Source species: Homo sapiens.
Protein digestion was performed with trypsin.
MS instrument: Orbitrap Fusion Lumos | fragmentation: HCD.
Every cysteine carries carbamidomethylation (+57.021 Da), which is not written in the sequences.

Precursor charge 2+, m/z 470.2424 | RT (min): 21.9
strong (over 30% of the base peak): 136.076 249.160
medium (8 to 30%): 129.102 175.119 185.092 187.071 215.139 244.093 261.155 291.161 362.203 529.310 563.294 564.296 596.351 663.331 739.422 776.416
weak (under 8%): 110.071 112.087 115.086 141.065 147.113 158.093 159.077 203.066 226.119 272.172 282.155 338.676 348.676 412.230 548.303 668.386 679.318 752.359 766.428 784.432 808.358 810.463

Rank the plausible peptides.
YLDSVTNK
Estimated confidence: secure, 99%

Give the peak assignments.
y1 = 147.11 | y2 = 261.16 | y3 = 362.20 | y5 = 548.30 | y6 = 663.33 | y7 = 776.42 | y1-18 = 129.10 | a2 = 249.16 | int DS = 203.07 | Y immonium = 136.08

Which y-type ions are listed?
y1, y2, y3, y5, y6 and y7.

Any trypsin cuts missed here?
No missed sites.